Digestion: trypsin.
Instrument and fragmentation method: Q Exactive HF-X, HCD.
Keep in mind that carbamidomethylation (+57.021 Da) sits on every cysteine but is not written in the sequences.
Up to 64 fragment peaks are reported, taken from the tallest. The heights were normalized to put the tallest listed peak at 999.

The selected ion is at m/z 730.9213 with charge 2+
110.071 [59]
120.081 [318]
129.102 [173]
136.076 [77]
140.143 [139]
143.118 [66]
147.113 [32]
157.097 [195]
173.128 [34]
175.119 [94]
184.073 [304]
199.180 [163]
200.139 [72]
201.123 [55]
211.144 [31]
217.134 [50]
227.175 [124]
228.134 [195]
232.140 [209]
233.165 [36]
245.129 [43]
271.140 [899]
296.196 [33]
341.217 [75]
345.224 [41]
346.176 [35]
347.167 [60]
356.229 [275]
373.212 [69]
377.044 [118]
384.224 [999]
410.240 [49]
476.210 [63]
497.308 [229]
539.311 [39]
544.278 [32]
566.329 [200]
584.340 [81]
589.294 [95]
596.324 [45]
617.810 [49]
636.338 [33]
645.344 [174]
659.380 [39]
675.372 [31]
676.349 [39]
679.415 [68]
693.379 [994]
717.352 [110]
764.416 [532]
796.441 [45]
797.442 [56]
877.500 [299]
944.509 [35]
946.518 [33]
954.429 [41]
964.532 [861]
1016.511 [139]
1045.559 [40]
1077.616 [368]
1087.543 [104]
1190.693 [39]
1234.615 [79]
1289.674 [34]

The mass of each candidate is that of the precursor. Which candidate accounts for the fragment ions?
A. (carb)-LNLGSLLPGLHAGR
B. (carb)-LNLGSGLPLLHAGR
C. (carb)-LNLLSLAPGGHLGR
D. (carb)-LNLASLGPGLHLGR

C, peptide (carb)-LNLLSLAPGGHLGR. The number of matched b and y ions is 8 for A, 8 for B, 15 for C and 9 for D.

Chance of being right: 0.90
Ions assigned:
110.071  imm. H
129.102  a1+
157.097  b1+
173.128  int LS-CO
175.119  y1+
199.180  int LL-CO
200.139  int NL-CO
201.123  int LS
227.175  int LL
228.134  int NL
232.140  y2+
271.140  b2+
341.217  int NLL
345.224  y3+
356.229  a3+
384.224  b3+
497.308  b4+
566.329  b5-H2O+
584.340  b5+
596.324  y6+
676.349  y7-NH3+
679.415  b6-H2O+
693.379  y7+
764.416  y8+
877.500  y9+
946.518  y10-H2O+
964.532  y10+
1077.616  y11+
1190.693  y12+